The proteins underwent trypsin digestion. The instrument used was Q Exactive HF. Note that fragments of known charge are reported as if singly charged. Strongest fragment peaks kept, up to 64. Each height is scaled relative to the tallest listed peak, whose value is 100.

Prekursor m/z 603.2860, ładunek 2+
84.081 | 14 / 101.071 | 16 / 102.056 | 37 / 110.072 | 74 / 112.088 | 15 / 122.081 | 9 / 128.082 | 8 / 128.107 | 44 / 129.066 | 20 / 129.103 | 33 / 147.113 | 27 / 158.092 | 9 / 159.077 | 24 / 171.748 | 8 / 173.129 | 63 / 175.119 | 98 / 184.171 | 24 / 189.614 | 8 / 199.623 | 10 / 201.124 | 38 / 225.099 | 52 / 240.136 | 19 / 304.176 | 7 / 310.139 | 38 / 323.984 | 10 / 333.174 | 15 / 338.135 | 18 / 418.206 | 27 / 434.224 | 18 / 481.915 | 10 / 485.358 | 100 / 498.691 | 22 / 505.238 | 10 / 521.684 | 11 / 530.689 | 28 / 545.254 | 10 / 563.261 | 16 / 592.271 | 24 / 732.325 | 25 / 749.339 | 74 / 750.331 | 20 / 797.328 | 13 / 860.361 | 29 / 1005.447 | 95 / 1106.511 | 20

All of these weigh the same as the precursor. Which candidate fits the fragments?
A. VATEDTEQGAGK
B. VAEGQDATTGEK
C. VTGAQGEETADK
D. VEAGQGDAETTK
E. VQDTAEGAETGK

It's C: VTGAQGEETADK. Counting the matched b and y ions gives 2 for A, 4 for B, 8 for C, 2 for D and 3 for E.

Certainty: firm, 99%
Assigned peaks: 147.113 (y_1), 333.174 (y_3), 434.224 (y_4), 563.261 (y_5), 749.339 (y_7), 1005.447 (y_10), 1106.511 (y_11), 201.124 (b_2), 129.103 (y_1-H2O), 545.254 (y_5-H2O), 860.361 (y_8-NH3), 240.136 (b_3-H2O), 173.129 (a_2), 84.081 (imm(K-NH3)), 101.071 (imm(Q)), 102.056 (imm(E))